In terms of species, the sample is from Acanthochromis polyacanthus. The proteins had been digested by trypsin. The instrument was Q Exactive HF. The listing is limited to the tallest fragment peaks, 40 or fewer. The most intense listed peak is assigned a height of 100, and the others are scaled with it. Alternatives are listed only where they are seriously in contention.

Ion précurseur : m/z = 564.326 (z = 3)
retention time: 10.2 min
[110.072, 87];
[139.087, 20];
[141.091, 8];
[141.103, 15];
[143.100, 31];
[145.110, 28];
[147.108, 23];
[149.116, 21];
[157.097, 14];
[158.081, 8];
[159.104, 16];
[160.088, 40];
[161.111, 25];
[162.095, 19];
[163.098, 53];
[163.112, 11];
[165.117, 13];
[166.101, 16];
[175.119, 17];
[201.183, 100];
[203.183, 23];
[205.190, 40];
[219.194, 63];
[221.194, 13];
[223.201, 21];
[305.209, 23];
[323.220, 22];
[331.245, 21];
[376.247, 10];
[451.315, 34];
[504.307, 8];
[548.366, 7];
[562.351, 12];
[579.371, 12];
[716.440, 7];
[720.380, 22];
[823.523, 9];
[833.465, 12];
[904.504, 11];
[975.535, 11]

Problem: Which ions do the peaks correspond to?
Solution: 451.315 = y1+; 579.371 = y2+; 716.440 = y3+; 376.247 = b1+; 504.307 = b2+; 720.380 = b4+; 833.465 = b5+; 904.504 = b6+; 975.535 = b7+; 562.351 = y2-NH3+; 110.072 = immonium H; 305.209 = whole tag

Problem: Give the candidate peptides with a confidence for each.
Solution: [iTRAQ8plex]-AQSELAAHQK[iTRAQ8plex] [99%]

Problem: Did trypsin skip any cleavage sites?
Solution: Zero.